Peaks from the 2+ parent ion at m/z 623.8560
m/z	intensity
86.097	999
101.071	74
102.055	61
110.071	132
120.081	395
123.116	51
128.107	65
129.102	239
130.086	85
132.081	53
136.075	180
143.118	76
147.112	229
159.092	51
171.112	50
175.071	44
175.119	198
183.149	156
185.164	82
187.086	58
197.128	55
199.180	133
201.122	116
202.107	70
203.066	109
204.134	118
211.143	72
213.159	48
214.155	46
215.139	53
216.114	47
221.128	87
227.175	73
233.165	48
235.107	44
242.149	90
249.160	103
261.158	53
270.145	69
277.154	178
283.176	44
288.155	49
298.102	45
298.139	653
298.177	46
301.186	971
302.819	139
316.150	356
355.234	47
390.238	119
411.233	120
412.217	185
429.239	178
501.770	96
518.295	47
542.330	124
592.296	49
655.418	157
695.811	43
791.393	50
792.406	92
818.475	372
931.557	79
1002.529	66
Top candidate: DSLIYLLQPGK, probability 0.99
Modified residues: none
Formula: C58H95N13O17
Monoisotopic mass: 1245.6969 Da
Explained intensity: 65%
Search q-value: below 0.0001
Species: Mus musculus
Observed mass: 1245.697 Da
Order not fixed by the main ion series: D1-S2, I4-Y5, L7-Q8
Fragment assignments: y_1+ 147.112, y_2+ 204.134, y_3+ 301.186, y_5+ 542.330, y_6+ 655.418, y_8+ 931.557, b_2+ 203.066, b_3+ 316.150, b_5+ 592.296, y_1-H2O+ 129.102, y_1-NH3+ 130.086, y_3-H2O+ 283.176, y_4-H2O+ 411.233, y_4-NH3+ 412.217, b_3-H2O+ 298.139, a_2+ 175.071, a_3+ 288.155, int(LI-CO) 199.180, int(SL) 201.122, int(LQ-CO) 214.155, int(LI) 227.175, int(LQ) 242.149, int(IY-CO) 249.160, int(IY) 277.154, int(LLQ) 355.234, int(LIY) 390.238, int(YLLQ) 518.295, Imm-L/I 86.097, Imm-Q 101.071, Imm-Y 136.075

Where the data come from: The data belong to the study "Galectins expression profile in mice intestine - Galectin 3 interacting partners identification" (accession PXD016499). The sample was sourced from Mus musculus. Sample details: strain: C57BL/6; material: jejunum enterocytes. Proteolysis: trypsin. These are HCD spectra.